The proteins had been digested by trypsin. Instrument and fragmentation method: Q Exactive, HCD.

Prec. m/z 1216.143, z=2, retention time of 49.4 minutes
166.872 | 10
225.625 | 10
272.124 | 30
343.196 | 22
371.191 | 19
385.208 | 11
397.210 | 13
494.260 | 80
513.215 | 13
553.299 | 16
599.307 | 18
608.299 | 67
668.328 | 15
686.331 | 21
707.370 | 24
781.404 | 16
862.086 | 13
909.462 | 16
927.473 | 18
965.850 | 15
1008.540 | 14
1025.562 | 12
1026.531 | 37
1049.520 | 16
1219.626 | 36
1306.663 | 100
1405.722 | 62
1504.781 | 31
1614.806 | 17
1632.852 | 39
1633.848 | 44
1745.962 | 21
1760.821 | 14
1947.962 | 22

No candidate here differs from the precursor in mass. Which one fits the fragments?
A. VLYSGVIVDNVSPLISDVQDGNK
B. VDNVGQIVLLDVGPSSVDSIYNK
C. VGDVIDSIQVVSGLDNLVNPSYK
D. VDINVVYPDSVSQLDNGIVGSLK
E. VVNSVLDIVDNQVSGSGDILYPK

Result: C, VGDVIDSIQVVSGLDNLVNPSYK.

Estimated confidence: 99%
Ion assignments:
272.124 b3+
343.196 a4+
371.191 b4+
385.208 internal GDVI
397.210 y3+
494.260 y4+
599.307 b6+
608.299 y5+
668.328 b7-H2O+
686.331 b7+
707.370 y6+
781.404 b8-H2O+
909.462 b9-H2O+
927.473 b9+
1008.540 b10-H2O+
1026.531 b10+
1049.520 y9+
1219.626 y11+
1306.663 y12+
1405.722 y13+
1504.781 y14+
1632.852 y15+
1633.848 y15+ isotope
1745.962 y16+